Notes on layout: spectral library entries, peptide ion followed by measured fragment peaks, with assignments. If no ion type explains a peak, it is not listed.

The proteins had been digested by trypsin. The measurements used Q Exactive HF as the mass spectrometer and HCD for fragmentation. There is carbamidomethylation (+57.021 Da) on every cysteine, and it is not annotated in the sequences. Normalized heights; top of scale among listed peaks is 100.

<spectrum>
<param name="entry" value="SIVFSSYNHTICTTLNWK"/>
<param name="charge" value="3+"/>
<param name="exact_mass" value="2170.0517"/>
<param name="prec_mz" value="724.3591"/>
<ms2>
  <peak mass="159.092" ab="8" ann="immonium W"/>
  <peak mass="173.129" ab="100" ann="a2"/>
  <peak mass="201.124" ab="67" ann="b2"/>
  <peak mass="219.149" ab="15" ann="internal VF-CO"/>
  <peak mass="235.108" ab="2" ann="internal FS"/>
  <peak mass="247.144" ab="6" ann="internal VF"/>
  <peak mass="252.109" ab="2" ann="internal NH"/>
  <peak mass="273.135" ab="2" ann="internal NW-CO"/>
  <peak mass="300.192" ab="19" ann="b3"/>
  <peak mass="301.129" ab="2" ann="internal NW"/>
  <peak mass="316.166" ab="2" ann="y2-NH3"/>
  <peak mass="333.192" ab="12" ann="y2"/>
  <peak mass="430.207" ab="4" ann="y3-NH3"/>
  <peak mass="447.234" ab="11" ann="y3"/>
  <peak mass="543.297" ab="1" ann="y4-NH3"/>
  <peak mass="560.321" ab="4" ann="y4"/>
  <peak mass="628.316" ab="2" ann="y10-H2O(2+)"/>
  <peak mass="637.320" ab="3" ann="y10(2+)"/>
  <peak mass="661.366" ab="4" ann="y5"/>
  <peak mass="694.343" ab="3" ann="y11(2+)"/>
  <peak mass="762.414" ab="4" ann="y6"/>
  <peak mass="767.364" ab="2" ann="y12-NH3(2+)"/>
  <peak mass="775.874" ab="4" ann="y12(2+)"/>
  <peak mass="810.385" ab="2" ann="y13-H2O(2+)"/>
  <peak mass="810.883" ab="3" ann="y13-NH3(2+)"/>
  <peak mass="819.395" ab="8" ann="y13(2+)"/>
  <peak mass="819.892" ab="9" ann="y13(2+) M+1"/>
  <peak mass="854.400" ab="9" ann="b15-NH3(2+)"/>
  <peak mass="922.446" ab="13" ann="y7"/>
  <peak mass="927.436" ab="7" ann="y15-H2O(2+)"/>
  <peak mass="927.935" ab="11" ann="y15-NH3(2+)"/>
  <peak mass="936.441" ab="36" ann="y15(2+)"/>
  <peak mass="976.971" ab="5" ann="y16-H2O(2+)"/>
  <peak mass="977.468" ab="8" ann="y16-NH3(2+)"/>
  <peak mass="985.976" ab="31" ann="y16(2+)"/>
  <peak mass="1035.529" ab="8" ann="y8"/>
  <peak mass="1136.577" ab="11" ann="y9"/>
  <peak mass="1273.636" ab="6" ann="y10"/>
  <peak mass="1387.677" ab="2" ann="y11"/>
  <peak mass="1392.631" ab="2" ann="b12-NH3"/>
  <peak mass="1393.625" ab="2" ann="b12-NH3 M+1"/>
</ms2>
</spectrum>
Estimated confidence: 99%

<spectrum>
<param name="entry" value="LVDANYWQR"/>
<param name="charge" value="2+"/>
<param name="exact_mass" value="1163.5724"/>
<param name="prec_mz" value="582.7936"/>
<ms2>
  <peak mass="158.092" ab="2" ann="y1-NH3"/>
  <peak mass="159.077" ab="2" ann="internal DA-CO"/>
  <peak mass="175.119" ab="10" ann="y1"/>
  <peak mass="185.165" ab="68" ann="a2"/>
  <peak mass="187.071" ab="1" ann="internal DA"/>
  <peak mass="213.160" ab="17" ann="b2"/>
  <peak mass="286.151" ab="3" ann="y2-NH3"/>
  <peak mass="301.113" ab="2" ann="internal DAN"/>
  <peak mass="303.176" ab="5" ann="y2"/>
  <peak mass="328.187" ab="9" ann="b3"/>
  <peak mass="399.224" ab="1" ann="b4"/>
  <peak mass="464.180" ab="2" ann="internal DANY"/>
  <peak mass="472.228" ab="1" ann="y3-NH3"/>
  <peak mass="489.257" ab="11" ann="y3"/>
  <peak mass="652.319" ab="11" ann="y4"/>
  <peak mass="766.363" ab="14" ann="y5"/>
  <peak mass="837.400" ab="22" ann="y6"/>
  <peak mass="934.418" ab="2" ann="y7-H2O"/>
  <peak mass="935.398" ab="4" ann="y7-NH3"/>
  <peak mass="952.427" ab="100" ann="y7"/>
  <peak mass="1051.493" ab="8" ann="y8"/>
</ms2>
</spectrum>
Estimated confidence: 99%

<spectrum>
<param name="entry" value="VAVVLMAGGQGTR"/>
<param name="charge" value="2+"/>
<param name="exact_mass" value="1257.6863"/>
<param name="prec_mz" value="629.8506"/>
<ms2>
  <peak mass="171.113" ab="43" ann="b2"/>
  <peak mass="171.149" ab="10" ann="internal VV-CO"/>
  <peak mass="175.119" ab="12" ann="y1"/>
  <peak mass="185.165" ab="5" ann="internal VL-CO"/>
  <peak mass="199.144" ab="12" ann="internal VV"/>
  <peak mass="213.160" ab="7" ann="internal VL"/>
  <peak mass="270.181" ab="71" ann="b3"/>
  <peak mass="312.228" ab="8" ann="internal VVL"/>
  <peak mass="333.189" ab="4" ann="y3"/>
  <peak mass="341.254" ab="13" ann="a4"/>
  <peak mass="369.250" ab="21" ann="b4"/>
  <peak mass="383.265" ab="32" ann="internal AVVL"/>
  <peak mass="415.239" ab="5" ann="internal VLMA"/>
  <peak mass="454.340" ab="6" ann="a5"/>
  <peak mass="461.248" ab="3" ann="y4"/>
  <peak mass="482.334" ab="13" ann="b5"/>
  <peak mass="518.269" ab="11" ann="y5"/>
  <peak mass="558.262" ab="2" ann="y6-NH3"/>
  <peak mass="575.290" ab="69" ann="y6"/>
  <peak mass="613.373" ab="4" ann="b6"/>
  <peak mass="646.327" ab="71" ann="y7"/>
  <peak mass="777.367" ab="100" ann="y8"/>
  <peak mass="890.451" ab="95" ann="y9"/>
  <peak mass="989.519" ab="40" ann="y10"/>
  <peak mass="1088.592" ab="7" ann="y11"/>
  <peak mass="1159.630" ab="3" ann="y12"/>
</ms2>
</spectrum>
Estimated confidence: 99%

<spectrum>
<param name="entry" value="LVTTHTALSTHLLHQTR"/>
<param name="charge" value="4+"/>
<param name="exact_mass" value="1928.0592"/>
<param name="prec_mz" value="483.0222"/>
<ms2>
  <peak mass="173.092" ab="5" ann="internal TA"/>
  <peak mass="173.128" ab="5" ann="internal VT-CO"/>
  <peak mass="175.108" ab="7" ann="internal TT-CO"/>
  <peak mass="175.118" ab="5" ann="y1"/>
  <peak mass="183.113" ab="4" ann="internal VT-H2O"/>
  <peak mass="185.165" ab="100" ann="a2"/>
  <peak mass="201.124" ab="4" ann="internal VT"/>
  <peak mass="203.102" ab="5" ann="internal TT"/>
  <peak mass="213.160" ab="22" ann="b2"/>
  <peak mass="239.114" ab="17" ann="internal TH"/>
  <peak mass="251.150" ab="4" ann="internal HL"/>
  <peak mass="271.146" ab="4" ann="y4(2+)"/>
  <peak mass="276.167" ab="5" ann="y2"/>
  <peak mass="322.151" ab="7" ann="internal TTH-H2O"/>
  <peak mass="327.688" ab="4" ann="y5(2+)"/>
  <peak mass="340.161" ab="12" ann="internal TTH"/>
  <peak mass="384.230" ab="7" ann="y6(2+)"/>
  <peak mass="404.225" ab="10" ann="y3"/>
  <peak mass="439.231" ab="3" ann="internal VTTH"/>
  <peak mass="441.209" ab="5" ann="internal TTHT"/>
  <peak mass="452.759" ab="9" ann="y7(2+)"/>
  <peak mass="505.612" ab="14" ann="y13(3+)"/>
  <peak mass="505.946" ab="17" ann="y13(3+) M+1"/>
  <peak mass="541.284" ab="41" ann="y4"/>
  <peak mass="546.799" ab="9" ann="y9(2+)"/>
  <peak mass="572.974" ab="21" ann="y15(3+)"/>
  <peak mass="573.310" ab="33" ann="y15(3+) M+1"/>
  <peak mass="603.340" ab="9" ann="y10(2+)"/>
  <peak mass="605.998" ab="10" ann="y16(3+)"/>
  <peak mass="638.858" ab="17" ann="y11(2+)"/>
  <peak mass="654.368" ab="48" ann="y5"/>
  <peak mass="689.383" ab="34" ann="y12(2+)"/>
  <peak mass="748.908" ab="8" ann="y13-H2O(2+)"/>
  <peak mass="757.912" ab="13" ann="y13(2+)"/>
  <peak mass="758.411" ab="14" ann="y13(2+) M+1"/>
  <peak mass="767.451" ab="25" ann="y6"/>
  <peak mass="904.508" ab="7" ann="y7"/>
  <peak mass="1092.586" ab="4" ann="y9"/>
</ms2>
</spectrum>
Estimated confidence: 99%

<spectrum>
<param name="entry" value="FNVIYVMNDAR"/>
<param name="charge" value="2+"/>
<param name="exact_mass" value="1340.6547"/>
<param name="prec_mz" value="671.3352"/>
<ms2>
  <peak mass="175.119" ab="5" ann="y1"/>
  <peak mass="185.165" ab="5" ann="internal VI-CO"/>
  <peak mass="186.124" ab="3" ann="internal NV-CO"/>
  <peak mass="213.159" ab="3" ann="internal VI"/>
  <peak mass="214.118" ab="3" ann="internal NV"/>
  <peak mass="234.124" ab="5" ann="a2"/>
  <peak mass="245.092" ab="9" ann="b2-NH3"/>
  <peak mass="246.156" ab="20" ann="y2"/>
  <peak mass="262.118" ab="100" ann="b2"/>
  <peak mass="277.155" ab="2" ann="internal IY"/>
  <peak mass="327.202" ab="3" ann="internal NVI"/>
  <peak mass="333.191" ab="5" ann="a3"/>
  <peak mass="361.187" ab="49" ann="b3"/>
  <peak mass="376.223" ab="2" ann="internal VIY"/>
  <peak mass="446.275" ab="4" ann="a4"/>
  <peak mass="474.270" ab="3" ann="b4"/>
  <peak mass="475.227" ab="5" ann="y4"/>
  <peak mass="606.266" ab="21" ann="y5"/>
  <peak mass="705.335" ab="29" ann="y6"/>
  <peak mass="868.398" ab="88" ann="y7"/>
  <peak mass="981.482" ab="55" ann="b8"/>
  <peak mass="1080.549" ab="18" ann="y9"/>
</ms2>
</spectrum>
Estimated confidence: 99%

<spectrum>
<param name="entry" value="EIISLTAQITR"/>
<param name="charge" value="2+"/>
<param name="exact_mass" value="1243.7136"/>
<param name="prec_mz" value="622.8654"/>
<ms2>
  <peak mass="175.119" ab="36" ann="y1"/>
  <peak mass="215.139" ab="72" ann="a2"/>
  <peak mass="225.123" ab="7" ann="b2-H2O"/>
  <peak mass="243.134" ab="51" ann="b2"/>
  <peak mass="276.167" ab="8" ann="y2"/>
  <peak mass="338.208" ab="6" ann="b3-H2O"/>
  <peak mass="425.239" ab="17" ann="b4-H2O"/>
  <peak mass="517.312" ab="12" ann="y4"/>
  <peak mass="588.347" ab="33" ann="y5"/>
  <peak mass="689.394" ab="71" ann="y6"/>
  <peak mass="802.477" ab="28" ann="y7"/>
  <peak mass="889.508" ab="100" ann="y8"/>
  <peak mass="1002.594" ab="43" ann="y9"/>
</ms2>
</spectrum>
Estimated confidence: 99%